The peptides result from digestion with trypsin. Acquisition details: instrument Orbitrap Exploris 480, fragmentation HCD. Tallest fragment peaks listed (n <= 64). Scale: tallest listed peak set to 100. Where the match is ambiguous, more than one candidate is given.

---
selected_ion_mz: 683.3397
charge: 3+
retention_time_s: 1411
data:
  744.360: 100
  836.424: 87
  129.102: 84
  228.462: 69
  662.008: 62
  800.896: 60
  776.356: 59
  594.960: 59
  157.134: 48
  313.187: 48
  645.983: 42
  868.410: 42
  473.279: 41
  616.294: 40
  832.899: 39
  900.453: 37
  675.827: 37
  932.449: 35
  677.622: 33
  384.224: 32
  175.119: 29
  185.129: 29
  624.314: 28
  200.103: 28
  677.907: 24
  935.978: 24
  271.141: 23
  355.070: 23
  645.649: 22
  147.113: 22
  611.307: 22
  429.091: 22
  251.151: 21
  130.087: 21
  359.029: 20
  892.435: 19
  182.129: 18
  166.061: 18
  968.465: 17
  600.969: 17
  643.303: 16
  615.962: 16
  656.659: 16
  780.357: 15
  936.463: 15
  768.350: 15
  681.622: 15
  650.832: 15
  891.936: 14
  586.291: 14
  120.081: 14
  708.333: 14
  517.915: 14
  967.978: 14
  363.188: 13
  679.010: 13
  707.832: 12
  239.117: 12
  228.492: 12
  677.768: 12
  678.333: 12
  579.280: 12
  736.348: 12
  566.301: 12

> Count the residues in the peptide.
It contains 17 residues.

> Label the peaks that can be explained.
157.134 [a2], 175.119 [y1], 185.129 [b2], 271.141 [int(AQA)], 313.187 [b3], 363.188 [y6^2], 384.224 [b4], 473.279 [y4], 579.280 [y14^3], 611.307 [y10-CH4SO^2], 643.303 [y10^2], 645.649 [y16^3], 645.983 [y16^3 iso1], 662.008 [precursor-CH4SO^3], 675.827 [y11-CH4SO^2], 707.832 [y11^2], 708.333 [y6-NH3], 744.360 [y12-CH4SO^2], 776.356 [y12^2], 800.896 [y13-CH4SO^2], 832.899 [y13^2], 836.424 [y14-CH4SO^2], 868.410 [y14^2], 892.435 [b8-H2O], 900.453 [y15-CH4SO^2], 932.449 [y15^2], 967.978 [y16^2]

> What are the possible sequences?
1. LAQALHEM[+15.9949]REQHDAQVR: secure, 99%